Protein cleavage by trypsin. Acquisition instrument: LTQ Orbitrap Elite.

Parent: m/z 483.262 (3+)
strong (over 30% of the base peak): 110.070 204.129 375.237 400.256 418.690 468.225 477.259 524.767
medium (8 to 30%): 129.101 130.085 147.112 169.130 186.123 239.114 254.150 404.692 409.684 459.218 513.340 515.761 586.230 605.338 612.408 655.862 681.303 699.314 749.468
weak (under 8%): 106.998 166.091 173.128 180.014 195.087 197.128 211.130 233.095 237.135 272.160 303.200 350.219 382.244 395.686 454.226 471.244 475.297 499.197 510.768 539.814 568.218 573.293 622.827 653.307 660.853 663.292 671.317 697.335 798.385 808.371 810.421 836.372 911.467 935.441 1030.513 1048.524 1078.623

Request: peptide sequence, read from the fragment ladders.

The precursor has m/z 483.262 and charge 3+, which gives a neutral mass of 1446.764 Da.

y ions, from the C-terminus, starting at water plus a proton (19.018):
y1 147.112: +128.094 = K
y ion 303.200: +156.088 = a gap that fits R, or G + V (order open)
y ion 400.256: +97.056 = P
y ion 513.340: +113.084 = L/I
y ion 612.408: +99.068 = V
y ion 749.468: +137.060 = H
y ion 1078.623: +329.155 = an unassigned stretch
Remainder from the last y ion to MH+: 369.15 = an unassigned stretch

b series, read from the N-terminus, starting from a proton (1.007):
b2 239.114: +238.107 = a gap that fits H + T (order open)
b4 499.197: +260.083 = a gap that fits E + M (order open)
b5 586.230: +87.033 = S
b6 699.314: +113.084 = L/I
b7 836.372: +137.058 = H
b8 935.441: +99.069 = V
b9 1048.524: +113.083 = L/I

Given the precursor mass, the b ion at 239.114 and the y ion at 1078.623 break bonds that are 131.04 apart: M
Given the precursor mass, the b ion at 499.197 and the y ion at 1078.623 break bonds that are 129.04 apart: E

Putting the steps together: {238.107}MESLHVLP{156.088}K. This is not a full sequence. I and L are not distinguished.

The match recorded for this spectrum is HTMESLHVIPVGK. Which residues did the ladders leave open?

238.107 Da is HT, whose residues add up to 238.107.
156.088 Da is VG, whose residues add up to 156.090.
Calculated mass 1446.765 Da; observed 1446.764 Da.

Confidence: 0.99
Peak annotations:
m/z 110.070: Imm-H
m/z 129.101: y1-H2O
m/z 130.085: y1-NH3
m/z 147.112: y1
m/z 186.123: y2-H2O
m/z 197.128: internal PV
m/z 233.095: internal TM
m/z 237.135: internal HV
m/z 239.114: b2
m/z 254.150: internal PVG
m/z 303.200: y3
m/z 350.219: internal LHV
m/z 375.237: y7++
m/z 382.244: y4-H2O
m/z 400.256: y4
m/z 409.684: b7-H2O++
m/z 418.690: b7++
m/z 459.218: b8-H2O++
m/z 468.225: b8++
m/z 475.297: y9++
m/z 477.259: precursor-H2O+++
m/z 499.197: b4
m/z 513.340: y5
m/z 515.761: b9-H2O++
m/z 524.767: b9++
m/z 539.814: y10++
m/z 568.218: b5-H2O
m/z 573.293: b10++
m/z 586.230: b5
m/z 605.338: y11++
m/z 612.408: y6
m/z 622.827: b11++
m/z 655.862: y12++
m/z 671.317: a6
m/z 681.303: b6-H2O
m/z 699.314: b6
m/z 749.468: y7
m/z 836.372: b7
m/z 935.441: b8
m/z 1030.513: b9-H2O
m/z 1048.524: b9
m/z 1078.623: y10